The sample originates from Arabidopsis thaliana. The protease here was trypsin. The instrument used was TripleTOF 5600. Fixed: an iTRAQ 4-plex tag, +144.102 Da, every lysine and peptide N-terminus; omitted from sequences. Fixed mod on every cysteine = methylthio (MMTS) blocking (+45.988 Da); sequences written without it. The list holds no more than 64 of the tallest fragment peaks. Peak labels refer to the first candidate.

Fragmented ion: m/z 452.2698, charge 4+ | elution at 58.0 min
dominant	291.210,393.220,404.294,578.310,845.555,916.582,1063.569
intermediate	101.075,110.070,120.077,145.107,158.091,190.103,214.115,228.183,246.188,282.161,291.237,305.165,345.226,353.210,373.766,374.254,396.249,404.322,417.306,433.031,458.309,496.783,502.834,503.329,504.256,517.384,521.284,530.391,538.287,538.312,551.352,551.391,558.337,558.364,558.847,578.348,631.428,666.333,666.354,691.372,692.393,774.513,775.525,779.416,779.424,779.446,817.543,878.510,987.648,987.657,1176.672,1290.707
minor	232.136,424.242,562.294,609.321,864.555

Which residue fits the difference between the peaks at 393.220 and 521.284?
Gap 128.064: glutamine (Q), residue mass 128.059.

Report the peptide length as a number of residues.
14 amino acid residues.

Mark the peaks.
578.310 [y5] | 916.582 [b6] | 845.555 [b5] | 393.220 [y3] | 521.284 [y4] | 774.513 [b4] | 558.337 [b8²⁺] | 530.391 [b2] | 417.306 [b1] | 158.091 [y1-NH3] | 504.256 [y4-NH3] | 305.165 [y2-NH3]

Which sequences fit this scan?
KLPFAAAQIGQAFR, probability 99%